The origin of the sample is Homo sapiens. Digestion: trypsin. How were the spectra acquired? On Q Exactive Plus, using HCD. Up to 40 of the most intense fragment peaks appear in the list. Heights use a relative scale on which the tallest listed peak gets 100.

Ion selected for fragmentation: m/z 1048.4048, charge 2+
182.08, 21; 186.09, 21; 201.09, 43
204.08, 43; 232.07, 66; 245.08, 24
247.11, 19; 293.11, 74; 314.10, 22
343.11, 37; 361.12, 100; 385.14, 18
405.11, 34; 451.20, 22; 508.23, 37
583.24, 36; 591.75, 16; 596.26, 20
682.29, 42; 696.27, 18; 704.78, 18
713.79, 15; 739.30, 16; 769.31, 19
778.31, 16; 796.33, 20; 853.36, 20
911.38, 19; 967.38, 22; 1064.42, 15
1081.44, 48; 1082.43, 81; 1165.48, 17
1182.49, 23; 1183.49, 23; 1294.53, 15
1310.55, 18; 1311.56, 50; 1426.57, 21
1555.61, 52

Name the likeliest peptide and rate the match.
NAAGHGSSGGGGGNTQDEC[+57.0215]AEY
Match probability: 0.99
Alternatives: none

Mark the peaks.
y1	182.08
b2	186.09
internal AE	201.09
internal C[+57.0215]A-CO	204.08
internal C[+57.0215]A	232.07
internal DE	245.08
y2-H2O	293.11
internal EC[+57.0215]A-H2O	343.11
internal EC[+57.0215]A	361.12
internal DEC[+57.0215]	405.11
b5	451.20
b6	508.23
b15-NH3++	583.24
b15++	591.75
b8	682.29
b17-NH3++	704.78
b9	739.30
b18-NH3++	769.31
b10	796.33
b11	853.36
b13	967.38
b14-NH3	1064.42
b14	1081.44
b15-NH3	1165.48
b15	1182.49
b15 M+1	1183.49
b16	1310.55

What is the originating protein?
Serine protease inhibitor Kazal-type 5 (SPINK5, Q9NQ38), residues 689 to 710.

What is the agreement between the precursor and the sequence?
From the calculated m/z, 1048.4039, an error of +0.8 ppm follows.

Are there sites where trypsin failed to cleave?
No.

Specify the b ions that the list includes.
b2, b5, b6, b8, b9, b10, b11, b13, b14, b15 and b16.